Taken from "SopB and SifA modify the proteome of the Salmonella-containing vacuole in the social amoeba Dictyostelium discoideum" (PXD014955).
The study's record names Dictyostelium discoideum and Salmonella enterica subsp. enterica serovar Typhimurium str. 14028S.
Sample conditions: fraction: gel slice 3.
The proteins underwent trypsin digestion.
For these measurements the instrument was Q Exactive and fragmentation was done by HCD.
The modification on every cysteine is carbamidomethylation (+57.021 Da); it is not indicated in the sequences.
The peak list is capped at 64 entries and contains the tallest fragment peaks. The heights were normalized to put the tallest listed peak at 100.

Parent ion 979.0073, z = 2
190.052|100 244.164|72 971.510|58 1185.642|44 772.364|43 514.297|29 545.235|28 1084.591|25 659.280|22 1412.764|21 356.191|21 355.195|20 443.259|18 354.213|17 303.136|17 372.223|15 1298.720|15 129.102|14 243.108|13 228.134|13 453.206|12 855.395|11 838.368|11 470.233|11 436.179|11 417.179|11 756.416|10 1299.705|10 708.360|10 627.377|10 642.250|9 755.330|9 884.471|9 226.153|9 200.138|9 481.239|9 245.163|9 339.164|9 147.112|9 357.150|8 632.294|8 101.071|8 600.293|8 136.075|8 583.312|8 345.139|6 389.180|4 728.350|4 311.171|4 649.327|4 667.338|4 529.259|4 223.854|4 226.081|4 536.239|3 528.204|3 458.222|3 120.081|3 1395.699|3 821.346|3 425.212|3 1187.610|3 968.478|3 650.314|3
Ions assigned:
101.071	immonium Q
129.102	y1-H2O
147.112	y1
190.052	b1
200.138	internal LN-CO
226.153	y2-H2O
228.134	internal LN
243.108	internal NQ
244.164	y2
303.136	b2
345.139	internal SQE
354.213	y3-H2O
355.195	y3-NH3
356.191	internal LNQ
357.150	internal NQN
372.223	y3
389.180	a3
417.179	b3
443.259	y4
458.222	internal ISQE
470.233	internal LNQN
481.239	b4-CH4SO
514.297	y5
528.204	b4-NH3
545.235	b4
627.377	y6
642.250	b5-NH3
659.280	b5
708.360	b6-CH4SO
755.330	b6-NH3
756.416	y7
772.364	b6
855.395	b7-H2O
884.471	y8
968.478	b8-H2O
971.510	y9
1084.591	y10
1185.642	y11
1298.720	y12
1412.764	y13
Best hit: [+42.0106]-M[+15.9949]LNQNLTISQEIAAQPK, 0.99
Molecular formula: C83H141N23O29S; Error: +0.7 ppm; Explained intensity: 84%; Backbone bonds with an ion: 16 of 16; Protein match: Glutamate dehydrogenase 2 (glud2, Q54VI3)